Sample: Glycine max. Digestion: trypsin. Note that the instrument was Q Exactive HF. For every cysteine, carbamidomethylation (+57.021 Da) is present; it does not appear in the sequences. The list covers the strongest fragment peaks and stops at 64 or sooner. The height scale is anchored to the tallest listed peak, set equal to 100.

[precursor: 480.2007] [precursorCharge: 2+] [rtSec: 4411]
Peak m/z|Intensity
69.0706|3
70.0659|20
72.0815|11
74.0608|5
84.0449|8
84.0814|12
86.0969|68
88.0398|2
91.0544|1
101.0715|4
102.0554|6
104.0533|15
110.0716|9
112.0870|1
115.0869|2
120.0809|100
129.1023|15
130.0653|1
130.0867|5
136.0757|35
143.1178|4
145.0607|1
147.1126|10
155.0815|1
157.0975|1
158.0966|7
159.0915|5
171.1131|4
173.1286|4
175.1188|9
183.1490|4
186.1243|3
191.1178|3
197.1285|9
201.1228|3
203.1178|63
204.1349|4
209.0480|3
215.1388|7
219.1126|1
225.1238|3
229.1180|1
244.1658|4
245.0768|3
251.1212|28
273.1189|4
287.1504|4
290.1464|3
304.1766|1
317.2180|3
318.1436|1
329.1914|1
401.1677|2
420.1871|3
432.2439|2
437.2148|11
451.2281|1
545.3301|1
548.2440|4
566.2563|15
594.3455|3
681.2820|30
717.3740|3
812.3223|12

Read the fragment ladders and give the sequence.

The precursor's neutral mass is 958.387 Da, given m/z 480.2007 and charge 2+.

y-ion ladder, read starting at the C-terminus, from H2O plus a proton (19.018):
y2 290.1464: +271.1286 = possibly D + R (order not shown)
y3 437.2148: +147.0684 = F
y4 566.2563: +129.0415 = E
y5 681.2820: +115.0257 = D
y6 812.3223: +131.0403 = M
Subtract the last y ion from the whole peptide (MH+): 147.07 = F

So far the sequence reads FMDEF<271.1286>, with masses in place of the unread parts.

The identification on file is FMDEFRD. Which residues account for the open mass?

The gap of 271.1286 is RD, calculated 271.128.
The peptide's calculated mass is 958.385 Da.

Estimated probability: 99%
Matched peaks: imm. E-H2O = 84.0449 | imm. D = 88.0398 | imm. E = 102.0554 | imm. M = 104.0533 | imm. R-NH3 = 112.0870 | imm. F = 120.0809 | a2 = 251.1212 | y2-NH3 = 273.1189 | y2 = 290.1464 | y3-NH3 = 420.1871 | y3 = 437.2148 | y4-H2O = 548.2440 | y4 = 566.2563 | y5 = 681.2820 | y6 = 812.3223